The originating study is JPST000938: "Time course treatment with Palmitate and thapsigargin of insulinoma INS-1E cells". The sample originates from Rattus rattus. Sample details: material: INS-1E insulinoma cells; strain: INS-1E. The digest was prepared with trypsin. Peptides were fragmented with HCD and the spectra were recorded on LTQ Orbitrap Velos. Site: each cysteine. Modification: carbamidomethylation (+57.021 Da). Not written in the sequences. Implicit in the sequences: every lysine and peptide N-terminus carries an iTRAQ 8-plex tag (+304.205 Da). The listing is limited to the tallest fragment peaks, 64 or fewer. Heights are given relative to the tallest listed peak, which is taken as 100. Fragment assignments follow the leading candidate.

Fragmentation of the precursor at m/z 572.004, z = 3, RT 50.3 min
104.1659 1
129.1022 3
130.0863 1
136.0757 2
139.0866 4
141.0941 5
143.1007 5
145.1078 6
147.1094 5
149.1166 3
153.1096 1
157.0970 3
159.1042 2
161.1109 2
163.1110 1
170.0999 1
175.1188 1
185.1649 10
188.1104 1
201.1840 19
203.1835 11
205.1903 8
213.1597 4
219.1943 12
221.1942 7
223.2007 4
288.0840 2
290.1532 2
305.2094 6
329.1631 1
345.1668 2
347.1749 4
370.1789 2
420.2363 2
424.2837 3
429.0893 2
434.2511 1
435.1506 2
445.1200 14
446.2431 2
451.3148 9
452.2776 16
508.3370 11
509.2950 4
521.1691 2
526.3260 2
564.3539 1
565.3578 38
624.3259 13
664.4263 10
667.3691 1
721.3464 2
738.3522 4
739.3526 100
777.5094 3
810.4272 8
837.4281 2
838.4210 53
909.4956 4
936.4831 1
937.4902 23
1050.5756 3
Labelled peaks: 451.3148 y1+ +K | 508.3370 y2+ +G | 565.3578 y3+ +G | 664.4263 y4+ +V | 777.5094 y5+ +L | 452.2776 b1+ +F | 509.2950 b2+ +G | 624.3259 b3+ +D | 739.3526 b4+ +D | 838.4210 b5+ +V | 937.4902 b6+ +V | 1050.5756 b7+ +L | 721.3464 b4-H2O+ | 424.2837 a1+ | 810.4272 a5+ | 909.4956 a6+ | 129.1022 internal-VG-CO | 157.0970 internal-VG | 185.1649 internal-VL-CO | 213.1597 internal-VL | 288.0840 internal-GDD | 305.2094 intact tag
Hits:
* FGDDVVLVGGK 0.99
PTMs: only the fixed ones
Chemical formula: C64[13C]14H128N18[15N]2O22
Monoisotopic mass: 1712.9922 Da
Bond coverage: 10 of 10
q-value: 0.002
Stretches of unproven order: none